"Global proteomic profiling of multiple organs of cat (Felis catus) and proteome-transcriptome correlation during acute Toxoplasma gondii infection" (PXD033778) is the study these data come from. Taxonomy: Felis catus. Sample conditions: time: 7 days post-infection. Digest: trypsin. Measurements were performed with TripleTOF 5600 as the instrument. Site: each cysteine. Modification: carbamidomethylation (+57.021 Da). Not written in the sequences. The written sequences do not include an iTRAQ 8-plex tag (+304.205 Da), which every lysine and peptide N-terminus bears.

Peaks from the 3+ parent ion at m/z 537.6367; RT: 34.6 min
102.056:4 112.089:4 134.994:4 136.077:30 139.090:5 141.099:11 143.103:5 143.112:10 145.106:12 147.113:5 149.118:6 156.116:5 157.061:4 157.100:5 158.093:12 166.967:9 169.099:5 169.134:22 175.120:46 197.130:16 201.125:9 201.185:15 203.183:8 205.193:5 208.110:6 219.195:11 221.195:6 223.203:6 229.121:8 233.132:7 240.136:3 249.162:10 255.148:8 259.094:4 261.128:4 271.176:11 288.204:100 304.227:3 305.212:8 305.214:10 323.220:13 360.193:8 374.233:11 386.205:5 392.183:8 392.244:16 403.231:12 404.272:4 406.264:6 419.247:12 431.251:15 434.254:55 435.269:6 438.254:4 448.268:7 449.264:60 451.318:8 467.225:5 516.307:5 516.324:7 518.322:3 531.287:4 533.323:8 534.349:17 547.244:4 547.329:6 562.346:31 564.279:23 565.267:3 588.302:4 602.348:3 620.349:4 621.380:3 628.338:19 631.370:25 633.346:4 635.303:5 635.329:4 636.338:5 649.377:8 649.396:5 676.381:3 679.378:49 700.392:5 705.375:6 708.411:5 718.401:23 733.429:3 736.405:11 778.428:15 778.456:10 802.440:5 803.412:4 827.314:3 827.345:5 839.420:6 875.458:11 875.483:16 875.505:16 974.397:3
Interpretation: SGLSSPVYIDLR (confidence 0.99)
Modifications: only the fixed ones
Elemental formula: C65[13C]7H119N18[15N]O22
Monoisotopic mass: 1609.8982 Da
Error: -6.2 ppm
Bonds covered: 11 of 11
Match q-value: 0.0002
Organism: Felis catus
Precursor neutral mass: 1609.888 Da
Assigned peaks:
- y2, 288.204
- b2, 449.264
- y5, 679.378
- y1, 175.120
- b3, 562.346
- Imm-Y, 136.077
- b4-H2O, 631.370
- b5-H2O, 718.401
- internal PV-CO, 169.134
- a3, 534.349
- y7, 875.505
- b1, 392.244
- internal PV, 197.130
- b2-H2O, 431.251
- y1-NH3, 158.093
- y3, 403.231
- y2-NH3, 271.176
- b5, 736.405
- whole tag, 305.214
- y6, 778.456
- internal LS, 201.125
- internal YID, 392.183
- internal PVY, 360.193
- b4, 649.377
- y4, 516.307
- y3-NH3, 386.205
- internal PVYID, 588.302
- y7++, 438.254